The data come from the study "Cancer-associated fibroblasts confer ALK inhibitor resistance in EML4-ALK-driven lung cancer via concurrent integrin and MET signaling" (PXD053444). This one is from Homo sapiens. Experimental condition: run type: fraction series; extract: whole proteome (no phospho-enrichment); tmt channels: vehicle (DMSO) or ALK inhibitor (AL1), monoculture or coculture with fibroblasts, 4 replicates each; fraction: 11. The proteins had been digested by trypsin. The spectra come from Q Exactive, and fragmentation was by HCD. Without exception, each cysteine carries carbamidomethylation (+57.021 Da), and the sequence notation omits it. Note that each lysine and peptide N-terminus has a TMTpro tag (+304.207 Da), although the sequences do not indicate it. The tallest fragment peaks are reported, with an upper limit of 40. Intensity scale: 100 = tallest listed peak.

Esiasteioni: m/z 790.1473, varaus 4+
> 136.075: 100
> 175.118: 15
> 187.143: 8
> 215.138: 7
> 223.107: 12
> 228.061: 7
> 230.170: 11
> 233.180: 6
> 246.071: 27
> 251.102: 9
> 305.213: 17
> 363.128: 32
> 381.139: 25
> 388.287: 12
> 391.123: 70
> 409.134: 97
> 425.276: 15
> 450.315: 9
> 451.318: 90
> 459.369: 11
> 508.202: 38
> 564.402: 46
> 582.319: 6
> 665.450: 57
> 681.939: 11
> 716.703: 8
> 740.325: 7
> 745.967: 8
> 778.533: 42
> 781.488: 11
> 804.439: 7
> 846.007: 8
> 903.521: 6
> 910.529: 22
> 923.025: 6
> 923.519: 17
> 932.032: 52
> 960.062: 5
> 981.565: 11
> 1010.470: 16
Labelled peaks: 136.075 Y immonium, 305.213 intact tag, 1010.470 y8, 175.118 y1, 716.703 b15³⁺, 582.319 b2
Peptide call: NYITMDELRRELPPDQAEYCIAR
Estimated probability: 60%
Could also be: EQDCFNDAHVTQNSLVNSETLK [10%]